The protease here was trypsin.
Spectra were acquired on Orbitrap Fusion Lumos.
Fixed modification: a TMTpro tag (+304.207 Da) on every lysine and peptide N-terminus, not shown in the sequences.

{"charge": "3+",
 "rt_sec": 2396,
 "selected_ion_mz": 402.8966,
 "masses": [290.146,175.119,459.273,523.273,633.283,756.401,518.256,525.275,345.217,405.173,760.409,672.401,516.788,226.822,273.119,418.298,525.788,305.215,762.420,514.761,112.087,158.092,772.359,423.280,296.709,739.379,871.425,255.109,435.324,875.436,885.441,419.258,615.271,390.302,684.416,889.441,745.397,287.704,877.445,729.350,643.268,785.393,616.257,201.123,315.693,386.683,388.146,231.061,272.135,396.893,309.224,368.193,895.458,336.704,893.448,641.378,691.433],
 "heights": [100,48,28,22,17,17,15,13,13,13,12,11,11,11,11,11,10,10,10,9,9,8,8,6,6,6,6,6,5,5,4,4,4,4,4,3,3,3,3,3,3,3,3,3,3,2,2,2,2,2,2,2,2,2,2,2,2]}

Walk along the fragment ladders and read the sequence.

For precursor m/z 402.8966 and charge 3+: neutral mass 1205.668 Da.

In the y series, reading runs from the C-terminus and begins at water plus a proton (19.018):
y1 175.119: +156.101 = R
y2 290.146: +115.027 = D
y3 405.173: +115.027 = D
y4 518.256: +113.083 = L/I
y5 633.283: +115.027 = D
Difference between MH+ and the last y ion: 573.39 = maybe L/I + R, after taking off the terminal +304.21; order not shown

So far the sequence reads [gap 573.39]DLDDR, with masses in place of the unread parts. L is written for L/I.

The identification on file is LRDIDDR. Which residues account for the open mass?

(tmtpro)-LR accounts for the 573.39 gap (calc. 573.392).
The whole peptide comes to 1205.669 Da, against 1205.668 measured.

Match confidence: firm, 99%
Explained peaks: 175.119 is y1 | 290.146 is y2 | 405.173 is y3 | 518.256 is y4 | 633.283 is y5 | 418.298 is b1 | 287.704 is b2 2+ | 345.217 is b3 2+ | 459.273 is b5 2+ | 516.788 is b6 2+ | 158.092 is y1-NH3 | 272.135 is y2-H2O | 273.119 is y2-NH3 | 388.146 is y3-NH3 | 615.271 is y5-H2O | 616.257 is y5-NH3 | 772.359 is y6-NH3 | 386.683 is y6-NH3 2+ | 672.401 is b3-NH3 | 336.704 is b3-NH3 2+ | 390.302 is a1 | 396.893 is precursor-H2O 3+ | 231.061 is internal DD | 112.087 is imm(R-NH3) | 305.215 is tag ion